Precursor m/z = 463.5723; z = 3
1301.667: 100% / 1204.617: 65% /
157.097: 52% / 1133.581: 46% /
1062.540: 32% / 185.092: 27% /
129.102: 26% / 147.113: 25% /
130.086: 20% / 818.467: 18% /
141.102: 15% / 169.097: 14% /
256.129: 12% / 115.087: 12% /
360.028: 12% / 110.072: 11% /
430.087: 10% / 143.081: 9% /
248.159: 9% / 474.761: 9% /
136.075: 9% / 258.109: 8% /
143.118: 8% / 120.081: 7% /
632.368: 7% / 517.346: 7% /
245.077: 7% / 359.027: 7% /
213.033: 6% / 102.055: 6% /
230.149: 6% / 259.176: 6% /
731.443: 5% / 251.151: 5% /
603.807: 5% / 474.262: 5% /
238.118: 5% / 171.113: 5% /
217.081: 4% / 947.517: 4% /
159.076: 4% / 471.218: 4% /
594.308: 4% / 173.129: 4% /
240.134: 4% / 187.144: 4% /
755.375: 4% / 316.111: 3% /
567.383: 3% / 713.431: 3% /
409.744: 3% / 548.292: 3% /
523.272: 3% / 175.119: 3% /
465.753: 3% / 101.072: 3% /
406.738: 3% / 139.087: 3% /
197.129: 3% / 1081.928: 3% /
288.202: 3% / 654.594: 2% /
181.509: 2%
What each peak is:
147.113  y1
248.159  y2
517.346  y4
259.176  y4++
632.368  y5
731.443  y6
818.467  y7
409.744  y7++
947.517  y8
474.262  y8++
1062.540  y9
1133.581  y10
1204.617  y11
1301.667  y12
185.092  b2
256.129  b3
129.102  y1-H2O
130.086  y1-NH3
230.149  y2-H2O
713.431  y6-H2O
465.753  y8-NH3++
238.118  b3-H2O
157.097  a2
115.087  internal-AA-CO
141.102  internal-PA-CO
143.081  internal-AA
169.097  internal-PA
217.081  internal-ES
240.134  internal-PAA
245.077  internal-DE
258.109  internal-AAD
102.055  E immonium
Best candidate: SPAADESVDRITK
Conf.: 99%
PTMs: none | Elemental formula: C57H97N17O23 | Calculated mass: 1387.6943 Da | Error: +0.5 ppm | Intensity explained: 79% | Bonds covered: 11 of 12 | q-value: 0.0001 | Neutral mass: 1387.695 Da

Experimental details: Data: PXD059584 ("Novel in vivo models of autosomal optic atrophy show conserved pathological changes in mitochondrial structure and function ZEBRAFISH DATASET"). The sample was taken from Danio rerio. The sample: material: larval heads. The digestion used trypsin. Instrument of acquisition: Q Exactive. Processing: isotope clusters collapsed and converted to charge 1; other peaks left as measured.